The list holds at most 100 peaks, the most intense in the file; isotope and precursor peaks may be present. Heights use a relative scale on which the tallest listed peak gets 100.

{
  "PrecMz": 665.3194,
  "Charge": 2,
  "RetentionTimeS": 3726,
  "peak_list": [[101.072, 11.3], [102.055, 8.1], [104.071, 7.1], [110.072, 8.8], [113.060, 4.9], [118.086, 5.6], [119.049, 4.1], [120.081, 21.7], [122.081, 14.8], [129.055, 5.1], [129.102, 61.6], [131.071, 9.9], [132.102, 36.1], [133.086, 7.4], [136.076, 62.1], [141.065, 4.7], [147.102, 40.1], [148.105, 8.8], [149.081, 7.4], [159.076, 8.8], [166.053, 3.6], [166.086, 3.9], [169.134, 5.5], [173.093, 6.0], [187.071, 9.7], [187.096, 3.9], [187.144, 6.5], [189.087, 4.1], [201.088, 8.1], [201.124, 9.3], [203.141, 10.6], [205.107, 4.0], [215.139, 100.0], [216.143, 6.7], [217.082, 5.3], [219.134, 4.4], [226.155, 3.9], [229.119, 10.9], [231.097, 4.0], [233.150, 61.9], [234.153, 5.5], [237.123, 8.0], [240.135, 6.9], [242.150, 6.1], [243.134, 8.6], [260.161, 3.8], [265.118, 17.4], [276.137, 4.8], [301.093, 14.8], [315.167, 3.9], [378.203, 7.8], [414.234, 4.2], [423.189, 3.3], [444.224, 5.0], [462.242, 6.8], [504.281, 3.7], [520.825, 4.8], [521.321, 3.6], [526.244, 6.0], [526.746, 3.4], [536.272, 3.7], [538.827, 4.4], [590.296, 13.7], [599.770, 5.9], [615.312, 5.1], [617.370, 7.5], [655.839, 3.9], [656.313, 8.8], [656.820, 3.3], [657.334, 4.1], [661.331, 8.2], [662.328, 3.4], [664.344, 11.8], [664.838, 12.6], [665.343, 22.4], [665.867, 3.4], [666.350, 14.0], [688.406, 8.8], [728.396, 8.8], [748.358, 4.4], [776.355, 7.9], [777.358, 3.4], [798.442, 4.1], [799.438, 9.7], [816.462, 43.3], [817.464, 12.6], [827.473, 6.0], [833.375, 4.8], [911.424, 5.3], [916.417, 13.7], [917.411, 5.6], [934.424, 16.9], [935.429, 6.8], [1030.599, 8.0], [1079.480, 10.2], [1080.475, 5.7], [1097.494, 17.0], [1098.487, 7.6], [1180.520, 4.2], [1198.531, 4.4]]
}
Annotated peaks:
132.102  y1
233.150  y2
187.071  b2
315.167  b3
462.242  b4
590.296  b5
661.331  b6
776.355  b7
833.375  b8
934.424  b9
1097.494  b10
1198.531  b11
599.770  b11++
215.139  y2-H2O
378.203  y3-H2O
536.272  y5-H2O
444.224  b4-H2O
916.417  b9-H2O
1079.480  b10-H2O
1180.520  b11-H2O
159.076  a2
748.358  a7
656.313  p-H2O++
237.123  int. TY-CO
265.118  int. TY
276.137  int. FQ
423.189  int. GTYT
101.072  immonium Q
102.055  immonium E
120.081  immonium F
136.076  immonium Y
216.143  y2-H2O isotope
234.153  y2 isotope
656.820  p-H2O++ isotope
777.358  b7 isotope
935.429  b9 isotope
1080.475  b10-H2O isotope
Putative peptide: GEKFQADGTYTL (almost certain)
Modified residues: none
Elemental formula: C59H88N14O21
Calculated monoisotopic mass: 1328.6248 Da
Precursor mass error: -0.5 ppm
Bonds covered: 10 of 11
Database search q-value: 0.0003
Source protein: 26S proteasome non-ATPase regulatory subunit 3 (PSMD3, O43242)
Observed mass: 1328.624 Da
Order taken from the database: G1-E2

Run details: Sample origin: Homo sapiens. Recorded for this sample: strain: HMy2.C1R transfected with HLA-B*40:02; material: B lymphoblastoid cells; extract: HLA class I-bound peptides (W6/32 immunoaffinity, acid elution). The experiment did not involve protease digestion of the sample. MS instrument: Q Exactive | fragmentation: HCD.